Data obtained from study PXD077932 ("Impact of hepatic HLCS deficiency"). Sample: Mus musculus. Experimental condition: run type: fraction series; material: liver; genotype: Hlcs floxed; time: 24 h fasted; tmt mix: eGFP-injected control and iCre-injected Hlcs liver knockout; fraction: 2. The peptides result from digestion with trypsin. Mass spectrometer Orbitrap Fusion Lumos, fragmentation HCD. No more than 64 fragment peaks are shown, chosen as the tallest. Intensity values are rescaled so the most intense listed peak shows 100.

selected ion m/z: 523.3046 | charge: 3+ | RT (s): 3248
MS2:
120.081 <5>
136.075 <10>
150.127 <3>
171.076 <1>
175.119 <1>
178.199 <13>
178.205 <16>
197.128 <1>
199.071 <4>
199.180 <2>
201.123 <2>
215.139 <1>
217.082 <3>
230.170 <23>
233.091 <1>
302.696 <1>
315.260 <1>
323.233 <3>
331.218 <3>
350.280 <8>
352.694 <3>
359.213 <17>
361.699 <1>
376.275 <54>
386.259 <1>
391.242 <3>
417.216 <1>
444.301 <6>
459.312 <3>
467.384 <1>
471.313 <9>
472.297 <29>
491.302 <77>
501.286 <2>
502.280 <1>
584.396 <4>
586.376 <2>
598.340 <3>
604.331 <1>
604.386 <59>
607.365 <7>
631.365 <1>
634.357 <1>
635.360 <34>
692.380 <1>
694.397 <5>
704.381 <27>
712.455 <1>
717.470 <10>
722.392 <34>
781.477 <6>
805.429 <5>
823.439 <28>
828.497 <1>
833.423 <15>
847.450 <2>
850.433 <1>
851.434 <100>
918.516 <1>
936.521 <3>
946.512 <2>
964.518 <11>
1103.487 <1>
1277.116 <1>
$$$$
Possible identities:
  [TMT6plex]-ELYSEILDK[TMT6plex] | 99%
Modified residues: a TMT 6/10/11-plex tag on the N-terminus and a TMT 6/10/11-plex tag on K9 | Elemental formula: C66[13C]8H120N12[15N]2O22 | Calculated monoisotopic mass: 1566.8911 Da | Precursor error: +0.6 ppm | Intensity explained: 83% | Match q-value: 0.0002 | Taxon: Mus musculus | Measured neutral mass: 1566.892 Da
Identified fragments:
imm. Y 136.075
int SE-H2O 199.071
int SE 217.082
cleaved tag 230.170
y3^2+ 302.696
a1 331.218
b1 359.213
y1 376.275
a2 444.301
b2 472.297
y2 491.302
y3-H2O 586.376
y3 604.386
a3 607.365
b3 635.360
a4 694.397
b4-H2O 704.381
y4 717.470
b4 722.392
a5 823.439
y5-H2O 828.497
b5-H2O 833.423
b5 851.434
a6 936.521
b6-H2O 946.512
b6 964.518